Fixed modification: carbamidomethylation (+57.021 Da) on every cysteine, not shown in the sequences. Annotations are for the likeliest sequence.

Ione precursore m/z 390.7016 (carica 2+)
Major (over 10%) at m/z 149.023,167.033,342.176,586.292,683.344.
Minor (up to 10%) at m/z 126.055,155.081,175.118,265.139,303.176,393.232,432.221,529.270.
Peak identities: 175.118 = y1+, 303.176 = y3+, 432.221 = y4+, 529.270 = y5+, 265.139 = y5++, 586.292 = y6+, 683.344 = y7+, 342.176 = y7++
Candidate peptides: {"PPGPEGAR": 0.99}
Theoretical neutral mass: 779.3926 Da | Share of listed intensity explained: 37% | Cleavages seen: 6 of 7 | Source protein: Esterase OVCA2 (OVCA2, Q8WZ82) | Species: Homo sapiens | Observed mass: 779.389 Da

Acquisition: Organism: Homo sapiens. The method of fragmentation was HCD.